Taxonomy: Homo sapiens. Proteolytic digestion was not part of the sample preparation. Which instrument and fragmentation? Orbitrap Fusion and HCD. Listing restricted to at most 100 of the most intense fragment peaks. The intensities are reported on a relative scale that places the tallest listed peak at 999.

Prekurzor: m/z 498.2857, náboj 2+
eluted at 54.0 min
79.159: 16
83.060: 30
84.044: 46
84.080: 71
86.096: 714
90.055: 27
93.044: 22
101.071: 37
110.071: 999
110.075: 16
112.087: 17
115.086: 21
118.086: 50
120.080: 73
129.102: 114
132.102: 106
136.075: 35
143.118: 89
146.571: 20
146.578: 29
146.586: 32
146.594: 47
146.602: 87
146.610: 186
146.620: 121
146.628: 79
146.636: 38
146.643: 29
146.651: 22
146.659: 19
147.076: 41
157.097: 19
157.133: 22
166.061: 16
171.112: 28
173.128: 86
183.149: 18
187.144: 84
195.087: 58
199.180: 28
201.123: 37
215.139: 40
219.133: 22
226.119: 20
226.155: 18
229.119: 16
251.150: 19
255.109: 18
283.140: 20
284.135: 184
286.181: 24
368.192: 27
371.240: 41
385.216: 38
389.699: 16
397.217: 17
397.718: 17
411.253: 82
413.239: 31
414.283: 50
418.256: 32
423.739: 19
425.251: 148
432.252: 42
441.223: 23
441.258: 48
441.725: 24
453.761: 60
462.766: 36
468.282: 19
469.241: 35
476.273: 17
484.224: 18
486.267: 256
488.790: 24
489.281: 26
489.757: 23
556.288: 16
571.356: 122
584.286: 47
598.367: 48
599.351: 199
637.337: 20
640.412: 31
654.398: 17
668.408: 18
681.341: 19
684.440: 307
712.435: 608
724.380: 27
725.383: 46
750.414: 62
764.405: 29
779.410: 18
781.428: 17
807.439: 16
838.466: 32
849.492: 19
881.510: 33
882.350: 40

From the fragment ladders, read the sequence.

Precursor record: m/z 498.2857 | charge 2+ | neutral mass 994.557 Da.

With water plus a proton (19.018) as the starting point, the y ladder from the C-terminus reads:
y1 90.055: +71.037 = A
y2 147.076: +57.021 = G
y3 284.135: +137.059 = H
y4 397.217: +113.082 = L/I
y 781.428: +384.211 = unidentified residues
Remainder from the last y ion to MH+: 214.14 = tentatively L/I + T, order unknown

Take a proton (1.007) as the start and read the b series from the N-terminus:
b2 215.139: +214.132 = tentatively L/I + T, order unknown
b3 371.240: +156.101 = R
b4 486.267: +115.027 = D
b5 599.351: +113.084 = L/I
b6 712.435: +113.084 = L/I
b7 849.492: +137.057 = H
Going from the last b ion to the whole peptide (MH+ minus water): 128.06 = tentatively Q, or A + G, order unknown

Combined: (214.132 Da)RDLLHGA. These steps give only the mass of each gap. Mass does not tell L from I, so L stands for either.

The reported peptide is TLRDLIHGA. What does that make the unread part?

- TL: calculated 214.132, observed 214.132
Its calculated mass is 994.556 Da, and the precursor gives 994.557.

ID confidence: 99%
Fragment matches: y1 = 90.055; y2 = 147.076; y3 = 284.135; y4 = 397.217; y7 = 781.428; b2 = 215.139; b3 = 371.240; b4 = 486.267; b5 = 599.351; b6 = 712.435; b7 = 849.492; b7++ = 425.251; b8++ = 453.761; y7-NH3 = 764.405; b4-NH3 = 469.241; a2 = 187.144; a5 = 571.356; a6 = 684.440; parent-H2O++ = 489.281; int HG = 195.087; int DL-CO = 201.123; int DL = 229.119; int IH = 251.150; immonium L/I = 86.096; immonium H = 110.071; immonium R-NH3 = 112.087